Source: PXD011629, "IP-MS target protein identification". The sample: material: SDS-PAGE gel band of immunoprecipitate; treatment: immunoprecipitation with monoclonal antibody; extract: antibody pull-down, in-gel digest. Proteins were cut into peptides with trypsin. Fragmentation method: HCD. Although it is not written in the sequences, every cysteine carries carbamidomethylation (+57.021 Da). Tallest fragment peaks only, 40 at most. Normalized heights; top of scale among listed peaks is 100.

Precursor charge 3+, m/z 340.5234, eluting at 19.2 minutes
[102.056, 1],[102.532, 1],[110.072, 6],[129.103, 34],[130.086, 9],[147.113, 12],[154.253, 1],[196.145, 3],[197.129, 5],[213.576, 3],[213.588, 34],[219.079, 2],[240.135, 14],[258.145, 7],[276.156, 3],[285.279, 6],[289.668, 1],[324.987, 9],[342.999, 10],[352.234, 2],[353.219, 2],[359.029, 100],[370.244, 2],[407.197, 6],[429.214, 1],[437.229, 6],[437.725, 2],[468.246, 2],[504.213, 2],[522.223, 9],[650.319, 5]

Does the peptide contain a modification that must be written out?
None.

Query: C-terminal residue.
Lysine, K.

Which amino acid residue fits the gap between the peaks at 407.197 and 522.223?
The match is aspartate (D): gap 115.026, residue mass 115.027.

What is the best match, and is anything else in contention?
- KQIKDMEK (confidence 99%)

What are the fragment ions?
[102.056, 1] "imm E",[102.532, 1] "?",[110.072, 6] "?",[129.103, 34] "y1-H2O+",[130.086, 9] "y1-NH3+",[147.113, 12] "y1+",[154.253, 1] "?",[196.145, 3] "?",[197.129, 5] "?",[213.576, 3] "?",[213.588, 34] "?",[219.079, 2] "?",[240.135, 14] "b2-NH3+",[258.145, 7] "y2-H2O+",[276.156, 3] "y2+",[285.279, 6] "?",[289.668, 1] "?",[324.987, 9] "?",[342.999, 10] "?",[352.234, 2] "b3-H2O+",[353.219, 2] "b3-NH3+",[359.029, 100] "?",[370.244, 2] "b3+",[407.197, 6] "y3+",[429.214, 1] "?",[437.229, 6] "b7++",[437.725, 2] "y7-NH3++",[468.246, 2] "?",[504.213, 2] "y4-H2O+",[522.223, 9] "y4+",[650.319, 5] "y5+"

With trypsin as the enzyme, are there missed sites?
2 missed: after K1 and K4.

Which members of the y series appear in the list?
y1, y2, y3, y4 and y5.

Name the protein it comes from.
EF-hand domain-containing protein D2 (EFHD2, Q96C19, Homo sapiens), residues 92 to 99; number of other genes with the same peptide: 1.